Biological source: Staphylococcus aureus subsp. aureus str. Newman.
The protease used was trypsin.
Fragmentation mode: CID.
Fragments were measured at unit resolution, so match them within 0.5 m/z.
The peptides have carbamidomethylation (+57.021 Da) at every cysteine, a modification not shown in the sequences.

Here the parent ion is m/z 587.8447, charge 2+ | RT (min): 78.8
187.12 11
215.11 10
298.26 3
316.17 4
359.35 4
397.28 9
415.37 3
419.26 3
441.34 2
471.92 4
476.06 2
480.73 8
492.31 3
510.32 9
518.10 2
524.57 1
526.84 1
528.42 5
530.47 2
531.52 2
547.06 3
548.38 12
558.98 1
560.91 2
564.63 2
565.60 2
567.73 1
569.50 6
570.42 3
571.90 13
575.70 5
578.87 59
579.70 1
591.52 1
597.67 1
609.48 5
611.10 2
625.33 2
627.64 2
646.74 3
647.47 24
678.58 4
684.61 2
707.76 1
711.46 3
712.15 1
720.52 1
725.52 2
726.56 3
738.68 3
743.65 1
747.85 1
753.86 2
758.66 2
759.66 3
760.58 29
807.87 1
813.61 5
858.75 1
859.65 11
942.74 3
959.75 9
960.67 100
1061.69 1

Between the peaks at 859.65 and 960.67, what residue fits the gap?
For a gap of 101.02, the match is threonine (T), with residue mass 101.05.

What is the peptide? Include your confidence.
1. TITVLVETYK[Label:13C(6)15N(2)] 0.99

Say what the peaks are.
419.26: y3, 548.38: y4, 647.47: y5, 760.58: y6, 859.65: y7, 960.67: y8, 215.11: b2, 316.17: b3, 415.37: b4, 528.42: b5, 627.64: b6, 942.74: y8-H2O, 298.26: b3-H2O, 397.28: b4-H2O, 510.32: b5-H2O, 609.48: b6-H2O, 738.68: b7-H2O, 187.12: a2, 578.87: parent-H2O^2

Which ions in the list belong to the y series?
y3, y4, y5, y6, y7 and y8.

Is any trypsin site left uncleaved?
None present.

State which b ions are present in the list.
b2, b3, b4, b5 and b6.